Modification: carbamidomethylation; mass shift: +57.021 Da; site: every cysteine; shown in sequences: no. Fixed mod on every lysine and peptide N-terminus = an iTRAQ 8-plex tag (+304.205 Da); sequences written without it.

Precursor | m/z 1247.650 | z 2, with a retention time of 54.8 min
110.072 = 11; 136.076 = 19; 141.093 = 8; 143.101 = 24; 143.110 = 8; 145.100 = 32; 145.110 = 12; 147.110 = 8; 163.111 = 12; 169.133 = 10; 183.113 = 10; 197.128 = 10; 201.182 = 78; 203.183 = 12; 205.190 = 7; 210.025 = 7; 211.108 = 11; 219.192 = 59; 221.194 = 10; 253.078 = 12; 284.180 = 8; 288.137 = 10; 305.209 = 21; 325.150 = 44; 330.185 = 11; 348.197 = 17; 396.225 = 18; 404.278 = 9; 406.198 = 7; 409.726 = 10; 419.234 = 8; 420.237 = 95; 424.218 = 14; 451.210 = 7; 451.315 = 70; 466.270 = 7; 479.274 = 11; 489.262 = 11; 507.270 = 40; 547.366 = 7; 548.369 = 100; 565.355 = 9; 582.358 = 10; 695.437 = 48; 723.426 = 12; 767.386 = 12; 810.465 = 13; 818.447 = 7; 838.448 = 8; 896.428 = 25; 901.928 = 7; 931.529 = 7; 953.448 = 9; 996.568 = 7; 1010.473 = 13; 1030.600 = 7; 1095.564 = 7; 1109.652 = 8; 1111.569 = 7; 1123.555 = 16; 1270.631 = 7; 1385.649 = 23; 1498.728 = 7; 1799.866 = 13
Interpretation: DSPYEGGLFDLSVDFPK
Reliability: 99%
Theoretical neutral mass: 2493.2889 Da
Intensity explained: 49%
Bonds covered: 14 of 16
Precursor neutral mass: 2493.285 Da
Order not fixed by the main ion series: P3-Y4, S12-V13
Fragment annotation:
* 548.369 = y2
* 420.237 = b1
* 451.315 = y1
* 695.437 = y3
* 507.270 = b2
* 896.428 = b5
* 1385.649 = b10
* 305.209 = tag ion
* 136.076 = Y immonium
* 1123.555 = b8
* 810.465 = y4
* 1799.866 = b14
* 1010.473 = b7
* 767.386 = b4
* 479.274 = a2
* 489.262 = b2-H2O
* 953.448 = b6
* 1109.652 = y7
* 996.568 = y6
* 1095.564 = a8
* 1498.728 = b11
* 1270.631 = b9

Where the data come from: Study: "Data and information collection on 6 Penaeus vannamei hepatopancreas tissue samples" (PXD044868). The sample is from Penaeus vannamei. Conditions of this sample: material: hepatopancreas; treatment: white spot syndrome virus infection; time: 12 h post infection. Digestion enzyme: trypsin. MS used: Q Exactive HF.